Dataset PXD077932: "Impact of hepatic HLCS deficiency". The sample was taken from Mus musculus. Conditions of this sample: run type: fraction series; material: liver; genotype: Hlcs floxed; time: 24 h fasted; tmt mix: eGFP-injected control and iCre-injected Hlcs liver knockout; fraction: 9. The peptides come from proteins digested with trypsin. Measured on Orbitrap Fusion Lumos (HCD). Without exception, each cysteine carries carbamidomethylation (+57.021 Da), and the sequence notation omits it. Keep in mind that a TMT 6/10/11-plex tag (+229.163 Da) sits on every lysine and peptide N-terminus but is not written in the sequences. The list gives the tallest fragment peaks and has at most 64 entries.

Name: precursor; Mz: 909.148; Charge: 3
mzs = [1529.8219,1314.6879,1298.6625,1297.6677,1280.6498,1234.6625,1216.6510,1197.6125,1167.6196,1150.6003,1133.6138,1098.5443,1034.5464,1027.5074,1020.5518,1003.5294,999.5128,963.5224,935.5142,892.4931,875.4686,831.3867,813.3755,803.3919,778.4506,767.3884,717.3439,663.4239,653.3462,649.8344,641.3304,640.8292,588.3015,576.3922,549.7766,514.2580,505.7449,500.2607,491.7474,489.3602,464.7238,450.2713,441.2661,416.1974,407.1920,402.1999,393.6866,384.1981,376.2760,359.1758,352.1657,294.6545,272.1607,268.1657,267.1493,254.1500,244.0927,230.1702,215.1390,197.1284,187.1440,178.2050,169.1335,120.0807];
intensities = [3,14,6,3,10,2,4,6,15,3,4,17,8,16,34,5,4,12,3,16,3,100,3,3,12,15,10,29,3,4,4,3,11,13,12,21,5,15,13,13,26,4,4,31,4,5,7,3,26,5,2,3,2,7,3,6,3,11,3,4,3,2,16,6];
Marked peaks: 120.0807 (imm. F) | 169.1335 (internal PV-CO) | 187.1440 (internal TI-CO) | 197.1284 (internal PV) | 215.1390 (internal TI) | 230.1702 (cleaved tag) | 244.0927 (internal EN) | 254.1500 (internal AVT-H2O) | 268.1657 (internal PVA) | 272.1607 (internal AVT) | 352.1657 (internal FFG) | 376.2760 (y1) | 441.2661 (b3) | 489.3602 (y2) | 576.3922 (y3) | 588.3015 (b4) | 653.3462 (b5-CH4SO) | 663.4239 (y4) | 717.3439 (b5) | 767.3884 (b6-CH4SO) | 778.4506 (y5) | 803.3919 (a6) | 813.3755 (b6-H2O) | 831.3867 (b6) | 875.4686 (y6-NH3) | 892.4931 (y6) | 963.5224 (y7) | 999.5128 (a8) | 1003.5294 (y8-NH3) | 1020.5518 (y8) | 1027.5074 (b8) | 1034.5464 (b9-CH4SO) | 1098.5443 (b9) | 1133.6138 (b10-CH4SO) | 1150.6003 (y9-NH3) | 1167.6196 (y9) | 1197.6125 (b10) | 1234.6625 (b11-CH4SO) | 1280.6498 (b11-H2O) | 1297.6677 (y10-NH3) | 1298.6625 (b11) | 1314.6879 (y10)
Hits: {"GPGM(ox)ENPVAVTIFFGANDSSLK": "confident, 99%"}
Elemental formula: C116[13C]8H195N27[15N]2O37S | Monoisotopic mass: 2724.4198 Da | Explained intensity: 73% | From protein: Isoamyl acetate-hydrolyzing esterase 1 homolog (Iah1, Q9DB29) | Taxon: Mus musculus